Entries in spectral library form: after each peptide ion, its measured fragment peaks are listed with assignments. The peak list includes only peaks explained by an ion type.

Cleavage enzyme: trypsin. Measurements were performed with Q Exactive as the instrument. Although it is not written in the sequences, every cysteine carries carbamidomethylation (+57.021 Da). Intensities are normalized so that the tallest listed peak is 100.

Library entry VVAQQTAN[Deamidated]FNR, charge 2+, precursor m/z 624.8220
101.072	21	Imm-Q
120.081	7	Imm-F
143.119	16	int VA-28
158.093	4	y1-17
171.113	9	int VA
171.149	80	a2
175.120	21	y1
199.145	55	b2
200.104	16	int AQ
270.181	6	b3
272.136	3	y2-17
289.162	10	y2
299.172	3	int VAQ
419.205	4	y3-17
436.232	100	y3
534.230	3	y4-17
551.259	36	y4
622.295	26	y5
723.342	41	y6
833.397	6	y7-18
834.373	11	y7-17
851.396	30	y7
962.432	6	y8-17
979.465	15	y8
1050.499	54	y9
Chance of being right: 99%